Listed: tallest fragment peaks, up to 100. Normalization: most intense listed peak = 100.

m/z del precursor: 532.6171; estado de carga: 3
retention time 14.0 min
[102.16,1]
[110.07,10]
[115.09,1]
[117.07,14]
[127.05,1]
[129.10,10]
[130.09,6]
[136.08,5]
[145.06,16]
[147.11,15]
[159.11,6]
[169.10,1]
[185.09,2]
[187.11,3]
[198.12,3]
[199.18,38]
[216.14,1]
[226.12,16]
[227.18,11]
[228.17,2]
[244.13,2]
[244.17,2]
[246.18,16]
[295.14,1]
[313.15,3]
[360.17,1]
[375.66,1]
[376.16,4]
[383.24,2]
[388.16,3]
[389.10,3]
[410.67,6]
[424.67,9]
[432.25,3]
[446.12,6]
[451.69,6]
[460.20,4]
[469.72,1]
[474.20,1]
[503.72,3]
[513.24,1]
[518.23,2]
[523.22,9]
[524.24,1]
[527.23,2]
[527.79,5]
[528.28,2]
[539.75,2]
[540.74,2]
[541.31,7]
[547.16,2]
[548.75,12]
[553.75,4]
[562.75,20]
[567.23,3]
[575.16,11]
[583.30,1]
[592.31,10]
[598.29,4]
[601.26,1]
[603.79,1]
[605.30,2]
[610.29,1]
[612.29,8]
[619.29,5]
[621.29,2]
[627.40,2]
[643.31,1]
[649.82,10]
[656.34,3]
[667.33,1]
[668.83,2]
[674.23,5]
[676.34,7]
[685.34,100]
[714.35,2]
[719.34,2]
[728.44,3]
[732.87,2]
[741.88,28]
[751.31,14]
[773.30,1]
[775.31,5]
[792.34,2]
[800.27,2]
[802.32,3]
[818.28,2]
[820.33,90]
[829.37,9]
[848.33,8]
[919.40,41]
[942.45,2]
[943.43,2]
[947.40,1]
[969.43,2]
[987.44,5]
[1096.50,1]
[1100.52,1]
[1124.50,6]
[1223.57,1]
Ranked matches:
1) IIADEERLN[+0.9840]GTHVK	high, 98%
PTMs: deamidation on N9 | Chemical formula: C68H114N20O24 | Precursor mass error: -1.3 ppm | Explained intensity: 39% | Bonds covered: 10 of 13 | Protein: Large ribosomal subunit protein uL18 (rpl18, Q6LXD4) | Location: 136-149 | Neutral mass: 1594.829 Da | Residues the ladder does not order: E6-L8, G10-T11
Marked peaks: y1 (147.11), y2 (246.18), y3 (383.24), y5 (541.31), y6 (656.34), y9^2+ (527.79), y10^2+ (592.31), y11^2+ (649.82), y12^2+ (685.34), y13^2+ (741.88), b2 (227.18), b9^2+ (528.28), y1-H2O (129.10), y1-NH3 (130.09), y2-H2O (228.17), y10-H2O^2+ (583.30), y12-H2O^2+ (676.34), y13-H2O^2+ (732.87), b12-NH3^2+ (667.33), a2 (199.18), H immonium (110.07)

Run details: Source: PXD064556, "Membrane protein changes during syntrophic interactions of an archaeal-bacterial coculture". Species in the dataset: Nitratidesulfovibrio vulgaris str. Hildenborough and Methanococcus maripaludis S2. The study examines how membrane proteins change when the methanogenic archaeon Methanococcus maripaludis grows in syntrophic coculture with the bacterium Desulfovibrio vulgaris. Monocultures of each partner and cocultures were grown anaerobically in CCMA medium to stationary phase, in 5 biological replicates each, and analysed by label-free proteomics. The protease here was trypsin. Instrument: Orbitrap Exploris 480, HCD.